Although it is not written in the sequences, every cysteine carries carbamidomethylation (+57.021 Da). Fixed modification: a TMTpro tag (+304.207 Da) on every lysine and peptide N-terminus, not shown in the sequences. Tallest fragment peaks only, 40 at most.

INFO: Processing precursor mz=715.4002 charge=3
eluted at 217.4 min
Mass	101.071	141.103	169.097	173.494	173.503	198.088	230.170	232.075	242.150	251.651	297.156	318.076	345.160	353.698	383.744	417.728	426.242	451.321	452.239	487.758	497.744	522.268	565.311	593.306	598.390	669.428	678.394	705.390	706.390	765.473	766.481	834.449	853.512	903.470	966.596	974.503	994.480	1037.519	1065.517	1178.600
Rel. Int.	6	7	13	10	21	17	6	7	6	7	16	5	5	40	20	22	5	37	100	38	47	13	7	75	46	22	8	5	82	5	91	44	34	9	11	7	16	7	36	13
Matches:
* GCALQCAILSPAFK (prob. 0.99)
Formula: C83[13C]14H160N20[15N]4O25S2
Error: +0.4 ppm
Cleavages seen: 12 of 13
Order taken from the database: G1-C2
Fragment assignments:
Q immonium	101.071
internal PA-CO	141.103
internal PA	169.097
internal CA	232.075
internal LQ	242.150
internal CAL	345.160
y4++	383.744
y1	451.321
b2	522.268
a3	565.311
b3	593.306
y2	598.390
y3	669.428
a4	678.394
b4	706.390
y4	766.481
b5	834.449
y5	853.512
y6	966.596
b6	994.480
a7	1037.519
b7	1065.517
b8	1178.600

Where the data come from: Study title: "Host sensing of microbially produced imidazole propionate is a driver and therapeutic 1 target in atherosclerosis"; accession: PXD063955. The analysed material came from Mus musculus. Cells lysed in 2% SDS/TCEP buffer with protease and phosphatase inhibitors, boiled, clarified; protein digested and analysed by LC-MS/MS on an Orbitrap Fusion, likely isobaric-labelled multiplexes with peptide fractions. Digestion enzyme: trypsin. Measured on Orbitrap Fusion (HCD).